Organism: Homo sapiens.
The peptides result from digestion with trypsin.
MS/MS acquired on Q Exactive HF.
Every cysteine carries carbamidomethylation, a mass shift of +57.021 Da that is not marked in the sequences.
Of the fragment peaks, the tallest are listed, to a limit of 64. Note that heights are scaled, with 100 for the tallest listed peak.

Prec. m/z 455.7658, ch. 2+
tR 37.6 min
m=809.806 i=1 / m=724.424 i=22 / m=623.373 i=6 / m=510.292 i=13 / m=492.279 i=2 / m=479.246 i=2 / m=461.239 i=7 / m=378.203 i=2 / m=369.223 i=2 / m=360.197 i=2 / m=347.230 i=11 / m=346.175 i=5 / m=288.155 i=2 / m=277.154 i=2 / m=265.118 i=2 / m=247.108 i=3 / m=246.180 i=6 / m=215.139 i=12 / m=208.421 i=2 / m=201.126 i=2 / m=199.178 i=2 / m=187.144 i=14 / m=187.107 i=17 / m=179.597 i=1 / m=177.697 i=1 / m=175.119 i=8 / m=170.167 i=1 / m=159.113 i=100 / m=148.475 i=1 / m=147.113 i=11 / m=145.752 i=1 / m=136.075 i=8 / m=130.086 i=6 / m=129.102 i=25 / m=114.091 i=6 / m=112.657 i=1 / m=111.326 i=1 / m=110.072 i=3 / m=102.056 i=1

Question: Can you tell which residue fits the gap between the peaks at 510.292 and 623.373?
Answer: Between the peaks lies a gap of 113.081, matching leucine or isoleucine (L/I), for which the residue mass is 113.084.

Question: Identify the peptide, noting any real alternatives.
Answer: SVTLYTVK
Certainty: very strong

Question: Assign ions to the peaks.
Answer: y1-H2O 129.102; y1-NH3 130.086; imm Y 136.075; y1 147.113; a2 159.113; b2 187.107; internal-TL-CO 187.144; internal-TL 215.139; y2 246.180; internal-YT-H2O 247.108; internal-YT 265.118; internal-LY 277.154; b3 288.155; y3 347.230; internal-TLY 378.203; internal-TLYT 479.246; y4-H2O 492.279; y4 510.292; y5 623.373; y6 724.424

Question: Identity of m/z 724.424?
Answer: m/z 724.424 is y6: the last 6 residues (TLYTVK), charge 1+.

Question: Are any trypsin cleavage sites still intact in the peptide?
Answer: No, none.

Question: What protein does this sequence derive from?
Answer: Neurolysin, mitochondrial (NLN, Q9BYT8), residues 417 to 424.